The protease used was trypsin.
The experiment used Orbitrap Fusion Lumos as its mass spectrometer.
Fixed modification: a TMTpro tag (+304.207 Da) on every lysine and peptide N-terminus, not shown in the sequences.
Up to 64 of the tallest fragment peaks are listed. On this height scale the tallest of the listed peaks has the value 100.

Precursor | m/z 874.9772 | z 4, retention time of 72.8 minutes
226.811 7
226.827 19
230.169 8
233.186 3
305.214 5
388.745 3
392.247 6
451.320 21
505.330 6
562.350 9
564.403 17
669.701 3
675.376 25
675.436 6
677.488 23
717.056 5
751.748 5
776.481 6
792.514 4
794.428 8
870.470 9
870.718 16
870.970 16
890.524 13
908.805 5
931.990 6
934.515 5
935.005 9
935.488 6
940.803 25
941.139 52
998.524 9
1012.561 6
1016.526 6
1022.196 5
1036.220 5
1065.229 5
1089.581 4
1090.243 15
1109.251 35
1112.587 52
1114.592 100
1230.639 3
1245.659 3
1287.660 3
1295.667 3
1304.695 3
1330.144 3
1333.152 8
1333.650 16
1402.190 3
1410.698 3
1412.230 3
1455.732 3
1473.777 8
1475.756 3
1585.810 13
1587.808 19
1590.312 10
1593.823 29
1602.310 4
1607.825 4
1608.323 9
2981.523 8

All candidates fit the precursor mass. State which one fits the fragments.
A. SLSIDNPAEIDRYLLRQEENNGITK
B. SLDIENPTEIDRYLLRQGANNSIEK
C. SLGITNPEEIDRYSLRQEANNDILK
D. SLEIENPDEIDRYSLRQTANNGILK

C fits best. Matched b and y ions stand at 4 for A, 4 for B, 19 for C and 7 for D.

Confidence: 0.99
Assigned peaks:
ion	m/z
tag ion	305.21
b1	392.25
y1	451.32
b2	505.33
b3	562.35
y2	564.40
y14³⁺	675.38
b4	675.44
y3	677.49
b16³⁺	717.06
b5	776.48
y4	792.51
y17³⁺	794.43
prec-H2O⁴⁺	870.47
prec-NH3⁴⁺	870.72
prec-NH3⁴⁺ M+1	870.97
b6	890.52
y13²⁺	934.52
b22³⁺	940.80
b22³⁺ M+1	941.14
y14²⁺	1012.56
b19-NH3²⁺	1230.64
b9	1245.66
b20-NH3²⁺	1287.66
y19-NH3²⁺	1295.67
b22-NH3²⁺	1402.19
b22²⁺	1410.70
b11	1473.78